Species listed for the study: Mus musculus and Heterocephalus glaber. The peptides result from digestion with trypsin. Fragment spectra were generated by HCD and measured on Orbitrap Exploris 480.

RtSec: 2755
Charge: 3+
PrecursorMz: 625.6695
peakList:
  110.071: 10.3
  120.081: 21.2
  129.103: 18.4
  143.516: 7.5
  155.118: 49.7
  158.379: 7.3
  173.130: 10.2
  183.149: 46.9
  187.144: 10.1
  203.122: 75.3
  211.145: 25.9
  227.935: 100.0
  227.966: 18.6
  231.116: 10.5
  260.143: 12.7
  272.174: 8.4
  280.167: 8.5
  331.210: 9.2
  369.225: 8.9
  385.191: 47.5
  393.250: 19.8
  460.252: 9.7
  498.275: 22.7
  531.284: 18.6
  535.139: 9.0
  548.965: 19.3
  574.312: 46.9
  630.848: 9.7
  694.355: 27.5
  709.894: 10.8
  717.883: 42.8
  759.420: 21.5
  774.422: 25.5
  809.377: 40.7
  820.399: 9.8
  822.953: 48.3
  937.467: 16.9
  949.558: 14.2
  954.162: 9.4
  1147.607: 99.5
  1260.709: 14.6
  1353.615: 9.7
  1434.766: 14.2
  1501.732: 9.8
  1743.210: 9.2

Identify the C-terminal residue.
R (arginine).

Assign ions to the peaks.
1147.607 = y10 | 203.122 = a2 | 822.953 = y14²⁺ | 385.191 = int(PIC(+71.04)) | 183.149 = int(PI-CO) | 574.312 = y10²⁺ | 717.883 = y12²⁺ | 809.377 = y7 | 694.355 = y6 | 211.145 = int(PI) | 774.422 = y13²⁺ | 498.275 = int(PIC(+71.04)L) | 548.965 = y14³⁺ | 531.284 = y5 | 937.467 = y8 | 1260.709 = y11 | 1434.766 = y12 | 231.116 = b2 | 460.252 = y4 | 630.848 = y11²⁺ | 331.210 = y3

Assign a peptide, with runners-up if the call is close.
VMPIC(+71.04)LPLKDYAEVGR
Certainty: strong
Could also be: none